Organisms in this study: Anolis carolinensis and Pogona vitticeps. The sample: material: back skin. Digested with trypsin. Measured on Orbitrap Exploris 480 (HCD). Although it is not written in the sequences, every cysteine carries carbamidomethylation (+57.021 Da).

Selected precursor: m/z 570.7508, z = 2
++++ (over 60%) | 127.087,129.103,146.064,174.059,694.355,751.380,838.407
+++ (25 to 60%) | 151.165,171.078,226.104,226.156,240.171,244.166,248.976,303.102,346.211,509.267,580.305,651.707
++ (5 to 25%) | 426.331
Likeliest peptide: [Acetyl]-MESGGGAYGAAK (fairly confident, 90%)
Mods: acetylation on the N-terminus; Intensity explained: 62%; Protein match: Synaptogyrin (SYNGR2, A0ABM5FN07); Protein positions: 1-12; Residues whose order the peaks leave open: G9-K12
Annotated peaks: 129.103 y1-H2O, 146.064 a1, 174.059 b1, 303.102 b2, 346.211 y4, 509.267 y5, 580.305 y6, 694.355 y8, 751.380 y9, 838.407 y10